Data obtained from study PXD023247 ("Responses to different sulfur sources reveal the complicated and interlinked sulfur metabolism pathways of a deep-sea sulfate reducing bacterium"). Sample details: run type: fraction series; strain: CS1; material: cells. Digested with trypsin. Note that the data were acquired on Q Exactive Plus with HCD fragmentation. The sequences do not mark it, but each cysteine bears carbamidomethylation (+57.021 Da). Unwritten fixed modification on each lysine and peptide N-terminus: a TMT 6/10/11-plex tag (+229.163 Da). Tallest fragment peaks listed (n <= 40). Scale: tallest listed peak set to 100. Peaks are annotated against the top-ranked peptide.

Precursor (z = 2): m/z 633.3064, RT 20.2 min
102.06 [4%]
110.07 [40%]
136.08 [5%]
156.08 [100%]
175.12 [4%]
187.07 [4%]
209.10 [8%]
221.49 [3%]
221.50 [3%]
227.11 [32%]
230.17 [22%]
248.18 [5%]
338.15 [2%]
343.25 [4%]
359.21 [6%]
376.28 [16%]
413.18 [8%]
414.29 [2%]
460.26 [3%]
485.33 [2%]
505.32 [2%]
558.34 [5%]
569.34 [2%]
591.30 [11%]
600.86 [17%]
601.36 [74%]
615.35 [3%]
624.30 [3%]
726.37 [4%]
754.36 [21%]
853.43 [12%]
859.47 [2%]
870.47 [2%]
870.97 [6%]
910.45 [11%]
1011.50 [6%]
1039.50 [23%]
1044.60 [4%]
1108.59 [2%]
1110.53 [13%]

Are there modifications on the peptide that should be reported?
No, none to report.

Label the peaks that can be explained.
156.08: y1; 227.11: y2; 413.18: y4; 359.21: b1; 460.26: b2; 591.30: b3; 754.36: b4; 853.43: b5; 910.45: b6; 1039.50: b7; 1110.53: b8; 209.10: y2-H2O; 338.15: y3-H2O; 726.37: a4; 1011.50: a7; 624.30: parent-H2O^2; 187.07: internal GE; 102.06: imm. E; 110.07: imm. H; 136.08: imm. Y; 230.17: tag ion

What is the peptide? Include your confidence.
#1 ETMYVGEAH (secure, 99%)

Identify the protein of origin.
SAM-dependent methyltransferase (DQK91_18630, A0A6P1ZFA9), residues 45 to 53; it is shared, with other genes numbering 1.

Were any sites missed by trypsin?
None were missed.

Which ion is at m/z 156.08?
The peak at m/z 156.08 is y1: the last residue (H), charge 1+.